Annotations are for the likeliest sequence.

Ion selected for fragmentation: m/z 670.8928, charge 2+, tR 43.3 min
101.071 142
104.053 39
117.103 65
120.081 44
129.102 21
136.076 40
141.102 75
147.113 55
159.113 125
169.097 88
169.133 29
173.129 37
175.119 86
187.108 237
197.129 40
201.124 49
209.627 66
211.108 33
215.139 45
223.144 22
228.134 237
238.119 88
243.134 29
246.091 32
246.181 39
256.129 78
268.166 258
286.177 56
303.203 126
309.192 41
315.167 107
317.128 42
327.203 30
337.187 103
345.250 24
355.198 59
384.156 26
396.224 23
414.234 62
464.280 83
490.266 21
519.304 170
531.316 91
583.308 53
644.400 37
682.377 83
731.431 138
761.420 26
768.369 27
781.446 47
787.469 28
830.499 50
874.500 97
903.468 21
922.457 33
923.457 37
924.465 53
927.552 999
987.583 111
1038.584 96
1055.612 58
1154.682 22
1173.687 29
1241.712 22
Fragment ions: 147.113: y1, 246.181: y2, 345.250: y3, 531.316: y5, 644.400: y6, 731.431: y7, 830.499: y8, 927.552: y9, 464.280: y9^2, 1055.612: y10, 1154.682: y11, 1241.712: y12, 187.108: b2, 286.177: b3, 414.234: b4, 129.102: y1-H2O, 1038.584: y10-NH3, 519.304: y10-H2O^2, 169.097: b2-H2O, 268.166: b3-H2O, 396.224: b4-H2O, 159.113: a2, 169.133: internal PV-CO, 173.129: internal SL-CO, 197.129: internal PV, 201.124: internal SL, 228.134: internal VQ, 315.167: internal SVQ, 583.308: internal PVSLGE, 101.071: imm Q
Best match: VSVQPVSLGEVVK
Estimated probability: 0.99
Formula: C60H105N15O19
Error: -0.1 ppm
Share of listed intensity explained: 66%
Source protein: Slr0924 protein (slr0924, Q55386)
Residues: 139-151
Taxon: Synechocystis sp.

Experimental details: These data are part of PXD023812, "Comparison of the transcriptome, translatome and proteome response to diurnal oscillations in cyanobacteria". Sampled organism(s): Synechocystis sp. PCC 6803 substr. GT-I. Experimental condition: strain: PCC 6803 substrain GT-I; material: cells; medium: BG-11; setting: turbidostat photobioreactor, artificial day-night light regime, 7% CO2. Digested with trypsin. MS2 spectra: HCD, acquired on Q Exactive HF.